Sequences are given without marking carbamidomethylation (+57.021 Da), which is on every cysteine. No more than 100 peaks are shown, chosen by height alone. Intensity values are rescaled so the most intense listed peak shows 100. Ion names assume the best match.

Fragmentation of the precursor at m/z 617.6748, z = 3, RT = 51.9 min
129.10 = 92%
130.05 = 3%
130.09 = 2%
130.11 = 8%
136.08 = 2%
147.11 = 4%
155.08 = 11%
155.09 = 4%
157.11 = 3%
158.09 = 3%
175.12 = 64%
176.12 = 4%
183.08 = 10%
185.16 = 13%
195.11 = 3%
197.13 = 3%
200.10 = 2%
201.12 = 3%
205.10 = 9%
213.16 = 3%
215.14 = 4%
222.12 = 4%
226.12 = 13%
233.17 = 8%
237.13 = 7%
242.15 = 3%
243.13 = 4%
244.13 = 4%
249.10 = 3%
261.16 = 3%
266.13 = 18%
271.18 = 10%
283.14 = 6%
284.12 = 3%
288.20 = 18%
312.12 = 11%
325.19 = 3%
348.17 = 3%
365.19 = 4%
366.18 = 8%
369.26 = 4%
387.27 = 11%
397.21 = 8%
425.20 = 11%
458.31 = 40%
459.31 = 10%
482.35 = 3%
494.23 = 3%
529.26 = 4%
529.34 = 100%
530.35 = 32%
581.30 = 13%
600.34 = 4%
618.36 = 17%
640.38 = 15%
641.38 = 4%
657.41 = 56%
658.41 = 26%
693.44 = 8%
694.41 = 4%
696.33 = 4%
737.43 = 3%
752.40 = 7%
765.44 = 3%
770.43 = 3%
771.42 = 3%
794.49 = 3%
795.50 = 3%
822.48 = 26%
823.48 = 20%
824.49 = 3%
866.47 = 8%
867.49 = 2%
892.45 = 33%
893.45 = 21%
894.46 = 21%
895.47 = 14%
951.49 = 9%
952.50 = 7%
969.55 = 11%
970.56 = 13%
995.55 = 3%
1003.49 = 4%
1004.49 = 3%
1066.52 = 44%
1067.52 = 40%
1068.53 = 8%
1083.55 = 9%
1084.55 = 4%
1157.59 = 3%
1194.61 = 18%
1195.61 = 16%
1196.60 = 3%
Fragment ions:
175.12 → y1 +R
288.20 → y2 +L
387.27 → y3 +V
458.31 → y4 +A
529.34 → y5 +A
657.41 → y6 +Q
183.08 → b2 +[Gln->pyro-Glu]-QA
312.12 → b3 +E
425.20 → b4 +I
951.49 → b9
1066.52 → b10 +D
1194.61 → b11 +K
157.11 → y1-H2O
158.09 → y1-NH3
271.18 → y2-NH3
369.26 → y3-H2O
640.38 → y6-NH3
155.08 → a2
284.12 → a3
397.21 → a4
185.16 → internal-VL-CO
200.10 → internal-QA
213.16 → internal-VL
215.14 → internal-EI-CO
242.15 → internal-AAV
243.13 → internal-EI
244.13 → internal-DK
176.12 → y1 M+1
459.31 → y4 M+1
530.35 → y5 M+1
658.41 → y6 M+1
952.50 → b9 M+1
1067.52 → b10 M+1
1068.53 → b10 M+2
1195.61 → b11 M+1
Leading candidate: [Gln->pyro-Glu]-QAEILRAEGDKQAAVLR, 99%
Formula: C79H135N25O26; Bond coverage: 11 of 16

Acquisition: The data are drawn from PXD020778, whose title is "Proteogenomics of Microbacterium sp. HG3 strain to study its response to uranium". Source organism: Microbacterium sp. The proteins were cleaved with trypsin. The data come from Q Exactive HF.